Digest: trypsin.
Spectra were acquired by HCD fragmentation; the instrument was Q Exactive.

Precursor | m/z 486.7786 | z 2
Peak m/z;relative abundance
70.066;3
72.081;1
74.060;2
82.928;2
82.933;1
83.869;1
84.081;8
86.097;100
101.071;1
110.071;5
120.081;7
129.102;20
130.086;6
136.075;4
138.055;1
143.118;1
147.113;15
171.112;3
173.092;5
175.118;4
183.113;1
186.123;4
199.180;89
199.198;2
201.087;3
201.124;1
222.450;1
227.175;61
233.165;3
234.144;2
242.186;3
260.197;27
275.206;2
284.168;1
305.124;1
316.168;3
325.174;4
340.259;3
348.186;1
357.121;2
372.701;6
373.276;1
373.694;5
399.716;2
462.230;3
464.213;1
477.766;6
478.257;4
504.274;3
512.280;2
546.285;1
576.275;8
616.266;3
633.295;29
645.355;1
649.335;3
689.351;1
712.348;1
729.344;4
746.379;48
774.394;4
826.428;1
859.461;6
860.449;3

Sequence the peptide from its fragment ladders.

The precursor m/z of 486.7786 at charge 2+ translates to a neutral mass of 971.543 Da.

Stepping through the y ions from the C-terminus, beginning from water plus a proton (19.018):
y1 147.113: +128.095 = K
y2 234.144: +87.031 = S
y3 348.186: +114.042 = N
y4 462.230: +114.044 = N
y5 576.275: +114.045 = N
y6 633.295: +57.020 = G
y7 746.379: +113.084 = L/I
y8 859.461: +113.082 = L/I
Taking the last y ion from MH+ leaves 113.09 = L/I

Series: b; read from: N-terminus; start: a proton (1.007):
b2 227.175: +226.168 = a mass that would fit L/I + L/I
b3 340.259: +113.084 = L/I

Sequence matched: ILLGNNNSK (theoretical mass 971.540 Da). Telling L from I takes more than these masses.

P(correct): 0.99
Identified fragments: 147.113 (y1); 234.144 (y2); 348.186 (y3); 462.230 (y4); 576.275 (y5); 633.295 (y6); 746.379 (y7); 373.694 (y7++); 859.461 (y8); 227.175 (b2); 340.259 (b3); 129.102 (y1-H2O); 130.086 (y1-NH3); 616.266 (y6-NH3); 729.344 (y7-NH3); 199.180 (a2); 143.118 (int. LG-CO); 171.112 (int. LG); 84.081 (immonium K-NH3); 86.097 (immonium L/I)